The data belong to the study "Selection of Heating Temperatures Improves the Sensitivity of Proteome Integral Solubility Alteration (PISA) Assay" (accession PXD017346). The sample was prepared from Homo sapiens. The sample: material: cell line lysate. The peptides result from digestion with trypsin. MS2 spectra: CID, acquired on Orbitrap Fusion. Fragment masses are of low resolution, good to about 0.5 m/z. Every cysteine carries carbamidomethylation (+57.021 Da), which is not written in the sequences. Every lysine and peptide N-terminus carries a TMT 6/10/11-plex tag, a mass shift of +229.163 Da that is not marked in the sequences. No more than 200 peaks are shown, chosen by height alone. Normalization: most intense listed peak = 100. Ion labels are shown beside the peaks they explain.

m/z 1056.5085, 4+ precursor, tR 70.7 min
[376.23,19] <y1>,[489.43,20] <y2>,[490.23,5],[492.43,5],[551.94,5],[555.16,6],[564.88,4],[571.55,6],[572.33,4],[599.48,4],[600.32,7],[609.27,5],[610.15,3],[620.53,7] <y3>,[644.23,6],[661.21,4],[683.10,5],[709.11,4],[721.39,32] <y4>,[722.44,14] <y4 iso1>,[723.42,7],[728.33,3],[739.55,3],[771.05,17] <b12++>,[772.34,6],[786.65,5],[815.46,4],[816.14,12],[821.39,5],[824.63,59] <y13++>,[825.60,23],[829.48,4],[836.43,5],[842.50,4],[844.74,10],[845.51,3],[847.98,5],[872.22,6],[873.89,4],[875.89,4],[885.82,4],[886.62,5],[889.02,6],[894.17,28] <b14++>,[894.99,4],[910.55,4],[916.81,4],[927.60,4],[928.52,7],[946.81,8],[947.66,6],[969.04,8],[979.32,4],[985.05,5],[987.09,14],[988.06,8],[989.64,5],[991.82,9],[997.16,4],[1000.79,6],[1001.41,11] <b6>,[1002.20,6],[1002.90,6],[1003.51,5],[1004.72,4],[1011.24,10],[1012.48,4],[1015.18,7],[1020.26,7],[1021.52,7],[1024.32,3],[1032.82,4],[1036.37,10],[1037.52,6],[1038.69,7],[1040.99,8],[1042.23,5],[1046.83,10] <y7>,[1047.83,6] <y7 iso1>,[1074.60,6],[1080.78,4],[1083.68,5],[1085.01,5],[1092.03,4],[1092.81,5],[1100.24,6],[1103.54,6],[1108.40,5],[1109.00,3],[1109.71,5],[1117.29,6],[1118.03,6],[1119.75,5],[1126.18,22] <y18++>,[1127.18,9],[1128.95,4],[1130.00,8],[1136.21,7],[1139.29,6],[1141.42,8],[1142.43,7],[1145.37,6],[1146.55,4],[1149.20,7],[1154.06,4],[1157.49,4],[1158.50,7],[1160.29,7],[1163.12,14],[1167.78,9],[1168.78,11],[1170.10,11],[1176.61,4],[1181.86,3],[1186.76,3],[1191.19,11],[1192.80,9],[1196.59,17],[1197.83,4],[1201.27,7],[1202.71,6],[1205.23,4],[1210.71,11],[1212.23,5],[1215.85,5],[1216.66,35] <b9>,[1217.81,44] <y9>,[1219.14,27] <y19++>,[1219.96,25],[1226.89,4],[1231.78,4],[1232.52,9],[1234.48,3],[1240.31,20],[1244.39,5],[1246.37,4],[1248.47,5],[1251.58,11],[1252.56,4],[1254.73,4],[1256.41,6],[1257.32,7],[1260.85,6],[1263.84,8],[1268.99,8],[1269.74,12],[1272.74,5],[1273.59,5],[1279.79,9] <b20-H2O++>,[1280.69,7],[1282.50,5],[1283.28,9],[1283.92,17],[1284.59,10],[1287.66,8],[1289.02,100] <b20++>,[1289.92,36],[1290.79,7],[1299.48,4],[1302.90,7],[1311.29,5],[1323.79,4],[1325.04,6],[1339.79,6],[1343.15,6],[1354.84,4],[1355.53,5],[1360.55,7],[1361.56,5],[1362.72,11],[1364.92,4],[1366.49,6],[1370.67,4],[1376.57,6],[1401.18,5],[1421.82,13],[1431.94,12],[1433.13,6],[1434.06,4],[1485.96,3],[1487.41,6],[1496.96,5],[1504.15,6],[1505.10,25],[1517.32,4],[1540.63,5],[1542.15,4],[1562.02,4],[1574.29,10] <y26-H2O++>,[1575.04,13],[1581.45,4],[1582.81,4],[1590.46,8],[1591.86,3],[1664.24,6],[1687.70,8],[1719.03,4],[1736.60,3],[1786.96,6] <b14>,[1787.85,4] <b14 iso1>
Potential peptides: {"SYDNYEGSAPNLFVWNDMNEPSVFNGPEVTMLK": "99%"}
Modified residues: only the fixed ones
Chemical formula: C184[13C]8H282N42[15N]2O59S2
Monoisotopic mass: 4222.0069 Da
Intensity explained: 29%
Bond coverage: 12 of 32
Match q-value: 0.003
Organism: Homo sapiens
Observed mass: 4222.005 Da
Specificity: one end was not made by the enzyme
Order not fixed by the main ion series: S1-E6, G7-A9, P10-L12, F13-V14, N16-E20, P21-F24, N25-G26, P27-V29